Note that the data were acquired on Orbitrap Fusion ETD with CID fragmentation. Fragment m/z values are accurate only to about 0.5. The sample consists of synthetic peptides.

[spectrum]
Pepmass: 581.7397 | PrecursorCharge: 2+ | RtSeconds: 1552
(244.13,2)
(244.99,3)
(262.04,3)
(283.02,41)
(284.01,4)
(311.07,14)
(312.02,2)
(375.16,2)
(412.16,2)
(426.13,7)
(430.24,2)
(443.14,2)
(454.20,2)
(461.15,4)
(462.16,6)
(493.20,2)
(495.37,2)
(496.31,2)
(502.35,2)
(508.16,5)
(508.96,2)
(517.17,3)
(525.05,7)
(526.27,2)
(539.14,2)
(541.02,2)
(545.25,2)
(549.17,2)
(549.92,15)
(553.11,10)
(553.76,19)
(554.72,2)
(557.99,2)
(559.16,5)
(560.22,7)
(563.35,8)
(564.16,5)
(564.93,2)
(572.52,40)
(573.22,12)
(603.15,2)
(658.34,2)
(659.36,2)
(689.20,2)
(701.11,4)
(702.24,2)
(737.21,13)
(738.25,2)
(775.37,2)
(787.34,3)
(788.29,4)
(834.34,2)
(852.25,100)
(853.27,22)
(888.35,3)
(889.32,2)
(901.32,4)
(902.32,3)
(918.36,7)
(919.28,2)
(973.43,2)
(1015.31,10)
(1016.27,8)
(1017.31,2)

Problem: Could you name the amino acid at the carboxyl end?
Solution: That is lysine (K).

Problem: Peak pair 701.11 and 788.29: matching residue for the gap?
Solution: With a residue mass of 87.03, serine (S) matches the gap of 87.18.

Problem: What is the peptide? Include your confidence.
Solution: {"FYDC[Carbamidomethyl]DSLDK": 0.99}

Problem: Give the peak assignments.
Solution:
- 244.13: y2-H2O
- 244.99: y2-NH3
- 262.04: y2
- 283.02: a2
- 311.07: b2
- 375.16: y3
- 426.13: b3
- 462.16: y4
- 508.16: y8²⁺
- 559.16: y5-H2O
- 560.22: y5-NH3
- 572.52: prec-H2O²⁺
- 701.11: b5
- 702.24: b5 M+1
- 737.21: y6
- 738.25: y6 M+1
- 788.29: b6
- 852.25: y7
- 853.27: y7 M+1
- 901.32: b7
- 902.32: b7 M+1
- 1015.31: y8

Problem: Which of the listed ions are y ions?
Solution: y2, y3, y4, y6, y7 and y8.

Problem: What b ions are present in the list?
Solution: b2, b3, b5, b6 and b7.

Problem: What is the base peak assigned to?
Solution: m/z: 852.25 | Ion: y7 | Description: the last 7 residues (DCDSLDK), charge 1+

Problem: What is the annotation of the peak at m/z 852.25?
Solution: The signal at m/z 852.25 corresponds to y7, namely the last 7 residues (DCDSLDK), charge 1+.